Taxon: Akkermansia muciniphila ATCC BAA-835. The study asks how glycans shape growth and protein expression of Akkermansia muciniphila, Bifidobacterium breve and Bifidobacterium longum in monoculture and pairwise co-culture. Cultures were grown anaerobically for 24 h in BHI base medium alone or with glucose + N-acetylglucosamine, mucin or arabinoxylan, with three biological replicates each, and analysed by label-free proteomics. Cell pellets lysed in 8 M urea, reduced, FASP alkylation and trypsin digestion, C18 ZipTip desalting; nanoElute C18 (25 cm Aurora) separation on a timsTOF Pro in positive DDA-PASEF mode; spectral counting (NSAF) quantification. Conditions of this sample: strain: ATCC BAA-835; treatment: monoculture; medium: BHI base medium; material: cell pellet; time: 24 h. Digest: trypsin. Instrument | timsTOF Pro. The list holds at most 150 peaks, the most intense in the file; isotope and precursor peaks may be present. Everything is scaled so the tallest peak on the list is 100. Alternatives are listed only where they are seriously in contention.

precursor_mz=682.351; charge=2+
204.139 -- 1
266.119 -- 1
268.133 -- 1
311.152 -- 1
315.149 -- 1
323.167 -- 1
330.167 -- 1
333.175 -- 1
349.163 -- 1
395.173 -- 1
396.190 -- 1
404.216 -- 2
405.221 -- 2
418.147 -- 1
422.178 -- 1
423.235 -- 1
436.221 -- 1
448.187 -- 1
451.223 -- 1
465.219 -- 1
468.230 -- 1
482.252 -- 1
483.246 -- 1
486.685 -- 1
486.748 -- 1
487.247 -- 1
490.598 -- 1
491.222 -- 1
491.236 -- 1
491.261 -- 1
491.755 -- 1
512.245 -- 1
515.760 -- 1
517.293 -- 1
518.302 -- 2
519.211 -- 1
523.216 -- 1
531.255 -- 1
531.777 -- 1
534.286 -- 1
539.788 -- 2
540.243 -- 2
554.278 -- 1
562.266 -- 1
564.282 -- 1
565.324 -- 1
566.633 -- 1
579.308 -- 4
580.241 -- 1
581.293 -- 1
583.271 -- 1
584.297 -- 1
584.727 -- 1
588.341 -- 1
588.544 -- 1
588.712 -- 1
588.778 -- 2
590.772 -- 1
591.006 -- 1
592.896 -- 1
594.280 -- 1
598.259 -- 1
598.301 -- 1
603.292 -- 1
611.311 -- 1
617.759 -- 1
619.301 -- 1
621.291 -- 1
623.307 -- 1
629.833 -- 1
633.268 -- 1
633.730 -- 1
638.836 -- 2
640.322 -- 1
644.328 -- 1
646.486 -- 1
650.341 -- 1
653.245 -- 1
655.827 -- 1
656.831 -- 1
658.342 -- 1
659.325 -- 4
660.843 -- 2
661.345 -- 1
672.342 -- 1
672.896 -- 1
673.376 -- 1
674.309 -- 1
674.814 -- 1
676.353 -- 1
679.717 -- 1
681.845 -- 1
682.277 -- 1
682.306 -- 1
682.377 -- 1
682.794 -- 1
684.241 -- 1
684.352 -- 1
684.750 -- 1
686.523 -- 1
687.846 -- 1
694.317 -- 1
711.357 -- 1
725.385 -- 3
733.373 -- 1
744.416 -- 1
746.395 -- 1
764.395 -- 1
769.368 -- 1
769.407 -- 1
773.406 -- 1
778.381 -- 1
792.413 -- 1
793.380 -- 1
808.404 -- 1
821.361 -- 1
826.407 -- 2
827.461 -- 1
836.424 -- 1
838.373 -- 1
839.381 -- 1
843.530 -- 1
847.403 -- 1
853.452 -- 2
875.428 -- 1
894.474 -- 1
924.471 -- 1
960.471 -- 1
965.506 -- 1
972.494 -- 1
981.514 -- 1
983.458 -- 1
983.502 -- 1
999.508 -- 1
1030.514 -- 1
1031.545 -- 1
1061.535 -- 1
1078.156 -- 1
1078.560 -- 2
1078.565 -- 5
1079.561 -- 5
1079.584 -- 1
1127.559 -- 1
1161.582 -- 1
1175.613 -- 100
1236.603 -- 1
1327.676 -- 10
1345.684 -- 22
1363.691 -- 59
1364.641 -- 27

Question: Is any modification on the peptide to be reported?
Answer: No reportable modification.

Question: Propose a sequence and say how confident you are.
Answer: STPPQQHALAEGK
Match probability: 0.99

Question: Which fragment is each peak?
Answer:
1175.61,y_11+
1363.69,parent+
1079.56,y_10+ M+1
1078.57,y_10+
579.31,y_11-H2O++
659.33,internal-PPQQHA
725.39,y_7+
853.45,y_8+
539.79,y_10++
638.84,y_12++
404.22,y_4+
588.34,y_6+
836.42,y_8-NH3+
268.13,b_3-H2O+
517.29,y_5+
621.29,b_6-H2O+
629.83,y_12-H2O++
333.18,y_3+
482.25,y_9-H2O++
491.26,y_9++
847.40,b_8+
491.24,internal-PQQH
465.22,internal-QQHA
1031.55,b_10+
981.51,y_9+
1061.54,y_10-NH3+

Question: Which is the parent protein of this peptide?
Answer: Alpha-2-macroglobulin domain protein (Amuc_1565, B2ULJ9), residues 26 to 38.

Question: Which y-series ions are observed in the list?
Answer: y3, y4, y5, y6, y7, y8, y9, y10, y11 and y12.

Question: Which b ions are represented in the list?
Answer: b8 and b10.

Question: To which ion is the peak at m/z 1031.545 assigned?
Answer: The ion observed at m/z 1031.545 is b_10+. It represents the first 10 residues (STPPQQHALA), charge 1+.